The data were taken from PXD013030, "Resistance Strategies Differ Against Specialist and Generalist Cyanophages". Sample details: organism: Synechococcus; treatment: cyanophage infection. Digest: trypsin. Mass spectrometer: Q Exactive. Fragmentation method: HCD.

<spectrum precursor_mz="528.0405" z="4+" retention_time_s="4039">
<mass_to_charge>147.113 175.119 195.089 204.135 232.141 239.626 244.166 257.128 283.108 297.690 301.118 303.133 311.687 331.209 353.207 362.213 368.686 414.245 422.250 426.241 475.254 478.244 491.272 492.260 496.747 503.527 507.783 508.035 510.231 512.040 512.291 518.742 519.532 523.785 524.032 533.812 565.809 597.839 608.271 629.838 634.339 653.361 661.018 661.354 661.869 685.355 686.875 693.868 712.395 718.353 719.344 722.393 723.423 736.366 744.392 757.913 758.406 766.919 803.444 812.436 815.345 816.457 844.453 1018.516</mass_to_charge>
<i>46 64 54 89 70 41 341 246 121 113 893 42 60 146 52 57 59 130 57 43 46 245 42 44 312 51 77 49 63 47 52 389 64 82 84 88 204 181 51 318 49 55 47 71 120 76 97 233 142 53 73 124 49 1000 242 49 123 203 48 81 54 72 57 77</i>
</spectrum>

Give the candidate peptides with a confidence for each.
1. KVGHSLTQQGRPVSGVM(+15.99)VGR [secure]

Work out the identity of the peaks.
629.838 (y12²⁺), 478.244 (y4), 744.392 (y14²⁺), 693.868 (y13²⁺), 565.809 (y11²⁺), 766.919 (b15²⁺), 597.839 (y12-CH4SO²⁺), 331.209 (y3), 712.395 (y14-CH4SO²⁺), 414.245 (y4-CH4SO), 758.406 (b15-NH3²⁺), 661.869 (y13-CH4SO²⁺), 533.812 (y11-CH4SO²⁺), 524.032 (precursor-NH3⁴⁺+i), 523.785 (precursor-NH3⁴⁺), 685.355 (y13-NH3²⁺), 816.457 (b16²⁺), 661.354 (y19³⁺+i), 232.141 (y2), 175.119 (y1), 311.687 (b6²⁺), 844.453 (y16²⁺), 422.250 (b4), 362.213 (b7²⁺), 353.207 (b7-H2O²⁺), 512.291 (precursor-CH4SO⁴⁺+i), 757.913 (b15-H2O²⁺), 634.339 (y6), 723.423 (b7), 661.018 (y19³⁺), 512.040 (precursor-CH4SO⁴⁺), 492.260 (b5-NH3), 426.241 (b8²⁺), 491.272 (b5-H2O), 239.626 (y4²⁺)

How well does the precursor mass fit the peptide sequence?
Taking 528.0391 as the calculated m/z, the error equals +2.7 ppm.

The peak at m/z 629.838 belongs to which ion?
You are looking at y12²⁺ at m/z 629.838, which corresponds to the last 12 residues (QGRPVSGVMVGR), charge 2+.

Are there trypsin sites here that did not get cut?
1, located after K1.

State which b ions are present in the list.
b4, b6, b7, b8, b15 and b16.